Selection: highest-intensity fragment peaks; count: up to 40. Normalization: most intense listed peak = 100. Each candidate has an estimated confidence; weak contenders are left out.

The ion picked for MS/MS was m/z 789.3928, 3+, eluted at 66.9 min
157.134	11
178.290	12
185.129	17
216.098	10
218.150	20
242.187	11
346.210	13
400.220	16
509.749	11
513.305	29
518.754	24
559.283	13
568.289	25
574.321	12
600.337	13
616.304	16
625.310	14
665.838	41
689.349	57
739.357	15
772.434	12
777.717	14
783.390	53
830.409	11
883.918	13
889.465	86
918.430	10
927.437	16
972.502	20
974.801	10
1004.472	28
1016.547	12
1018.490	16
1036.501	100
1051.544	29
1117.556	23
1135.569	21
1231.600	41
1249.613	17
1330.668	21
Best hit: LASQLSGW(+31.99)ELNVM(+15.99)TVDDLQAK 85%
Precursor error: +4.0 ppm
Matched intensity: 82%
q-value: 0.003
Protein: Transcription termination/antitermination protein NusA (nusA, P0AFF8)
Protein positions: 327-347
Organism: Escherichia coli
Fragment assignments: 218.150 (y2+) | 346.210 (y3+) | 574.321 (y5+) | 689.349 (y6+) | 889.465 (y8+) | 1036.501 (y9+) | 518.754 (y9++) | 1135.569 (y10+) | 568.289 (y10++) | 1249.613 (y11+) | 625.310 (y11++) | 883.918 (y15++) | 927.437 (y16++) | 185.129 (b2+) | 400.220 (b4+) | 513.305 (b5+) | 600.337 (b6+) | 1004.472 (b9+) | 1117.556 (b10+) | 1231.600 (b11+) | 1330.668 (b12+) | 972.502 (y9-CH4SO+) | 1018.490 (y9-H2O+) | 509.749 (y9-H2O++) | 559.283 (y10-H2O++) | 616.304 (y11-H2O++) | 918.430 (y16-H2O++) | 157.134 (a2+) | 783.390 (prec-H2O+++) | 216.098 (internal SQ)

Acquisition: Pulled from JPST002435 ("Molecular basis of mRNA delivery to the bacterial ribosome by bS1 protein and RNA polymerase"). The biological material was derived from Escherichia coli. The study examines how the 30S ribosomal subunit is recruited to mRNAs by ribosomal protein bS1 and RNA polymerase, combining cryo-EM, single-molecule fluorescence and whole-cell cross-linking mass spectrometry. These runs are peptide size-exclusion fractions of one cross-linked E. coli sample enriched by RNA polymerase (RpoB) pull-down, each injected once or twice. Conditions of this sample: fraction: peptide SEC fraction 7. Proteolytic enzyme: trypsin. Instrument: Orbitrap Fusion Lumos, HCD.